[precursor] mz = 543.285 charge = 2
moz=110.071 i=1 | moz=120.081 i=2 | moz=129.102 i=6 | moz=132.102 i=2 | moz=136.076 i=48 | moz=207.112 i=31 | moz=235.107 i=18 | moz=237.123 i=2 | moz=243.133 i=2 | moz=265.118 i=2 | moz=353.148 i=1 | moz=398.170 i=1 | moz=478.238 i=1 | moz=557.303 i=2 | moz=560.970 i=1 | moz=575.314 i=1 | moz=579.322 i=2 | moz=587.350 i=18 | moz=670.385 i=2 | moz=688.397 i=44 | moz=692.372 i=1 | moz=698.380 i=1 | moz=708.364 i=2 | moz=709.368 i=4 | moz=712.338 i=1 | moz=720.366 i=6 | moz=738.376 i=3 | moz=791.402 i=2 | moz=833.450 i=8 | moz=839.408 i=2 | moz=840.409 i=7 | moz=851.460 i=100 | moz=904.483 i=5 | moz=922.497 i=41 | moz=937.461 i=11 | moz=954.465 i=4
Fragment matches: [(132.102, "y1"), (136.076, "imm. Y"), (207.112, "a2"), (235.107, "b2"), (237.123, "internal YT-CO"), (243.133, "y2-H2O"), (265.118, "internal YT"), (398.170, "b3"), (478.238, "internal YTGR"), (587.350, "y5"), (670.385, "y6-H2O"), (688.397, "y6"), (712.338, "b6"), (833.450, "y7-H2O"), (851.460, "y7"), (904.483, "y8-H2O"), (922.497, "y8"), (954.465, "b8")]
Candidate: YAYTGRLEL (confidence 0.99)
PTMs: none; Elemental formula: C50H76N12O15; Theoretical neutral mass: 1084.5553 Da; Backbone bonds with an ion: 6 of 8; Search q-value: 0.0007; Source protein: Kelch-like protein 5 (KLHL5, Q96PQ7); Residues: 277-285

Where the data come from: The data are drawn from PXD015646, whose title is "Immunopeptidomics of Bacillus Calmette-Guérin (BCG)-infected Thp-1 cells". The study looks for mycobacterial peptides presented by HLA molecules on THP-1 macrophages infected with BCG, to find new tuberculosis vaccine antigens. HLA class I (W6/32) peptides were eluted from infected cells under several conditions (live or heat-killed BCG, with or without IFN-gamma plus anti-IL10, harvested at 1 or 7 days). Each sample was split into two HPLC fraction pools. PMA-differentiated THP-1 cells infected with BCG-GFP; lysis, immunoprecipitation with W6/32 (HLA class I), acid elution, RP-HPLC cleanup into two pooled fractions (odd/even); nanoLC-MS/MS on Orbitrap Fusion Lumos, HCD, searched with no enzyme specificity. Sample details: organism: Homo sapiens infected with Mycobacterium bovis BCG; strain: THP-1; material: macrophage-like cells (PMA-differentiated); treatment: infection with BCG-GFP; extract: HLA class I-bound peptides (W6/32 immunoprecipitation); fraction: pooled even HPLC fractions. The peptides were analyzed without enzymatic digestion. Run on Orbitrap Fusion Lumos.